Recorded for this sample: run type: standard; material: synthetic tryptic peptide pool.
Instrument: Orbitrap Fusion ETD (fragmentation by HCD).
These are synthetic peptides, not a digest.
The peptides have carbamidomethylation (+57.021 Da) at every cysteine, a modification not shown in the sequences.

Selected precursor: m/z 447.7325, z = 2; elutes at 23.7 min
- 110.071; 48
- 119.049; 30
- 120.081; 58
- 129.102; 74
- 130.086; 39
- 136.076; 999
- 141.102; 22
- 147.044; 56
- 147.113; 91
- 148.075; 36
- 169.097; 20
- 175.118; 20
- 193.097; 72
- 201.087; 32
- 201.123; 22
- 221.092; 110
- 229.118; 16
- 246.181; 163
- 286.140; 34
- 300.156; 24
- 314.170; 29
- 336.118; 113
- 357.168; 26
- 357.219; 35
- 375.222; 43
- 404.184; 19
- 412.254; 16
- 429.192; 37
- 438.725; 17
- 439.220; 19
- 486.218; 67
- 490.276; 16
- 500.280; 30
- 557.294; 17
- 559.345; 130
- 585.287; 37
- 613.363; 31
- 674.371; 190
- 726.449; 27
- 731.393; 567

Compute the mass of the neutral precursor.
Mass (neutral) 893.450 Da, computed as (m/z − 1.00728) × 2.

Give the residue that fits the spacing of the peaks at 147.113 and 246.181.
With a residue mass of 99.068, valine (V) matches the gap of 99.068.

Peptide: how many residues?
8 residues.

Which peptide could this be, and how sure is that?
YGDLAEVK
Confidence in the match: 99%
Competing matches: n/a

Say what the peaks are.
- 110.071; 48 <?>
- 119.049; 30 <?>
- 120.081; 58 <?>
- 129.102; 74 <y1-H2O>
- 130.086; 39 <y1-NH3>
- 136.076; 999 <imm Y>
- 141.102; 22 <?>
- 147.044; 56 <?>
- 147.113; 91 <y1>
- 148.075; 36 <?>
- 169.097; 20 <?>
- 175.118; 20 <?>
- 193.097; 72 <a2>
- 201.087; 32 <internal AE>
- 201.123; 22 <internal DL-CO>
- 221.092; 110 <b2>
- 229.118; 16 <internal DL>
- 246.181; 163 <y2>
- 286.140; 34 <internal GDL>
- 300.156; 24 <internal DLA>
- 314.170; 29 <internal LAE>
- 336.118; 113 <b3>
- 357.168; 26 <?>
- 357.219; 35 <?>
- 375.222; 43 <y3>
- 404.184; 19 <?>
- 412.254; 16 <?>
- 429.192; 37 <internal DLAE>
- 438.725; 17 <parent-H2O^2+>
- 439.220; 19 <parent-NH3^2+>
- 486.218; 67 <?>
- 490.276; 16 <?>
- 500.280; 30 <?>
- 557.294; 17 <?>
- 559.345; 130 <y5>
- 585.287; 37 <?>
- 613.363; 31 <?>
- 674.371; 190 <y6>
- 726.449; 27 <?>
- 731.393; 567 <y7>

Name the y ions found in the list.
y1, y2, y3, y5, y6 and y7.

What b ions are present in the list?
b2 and b3.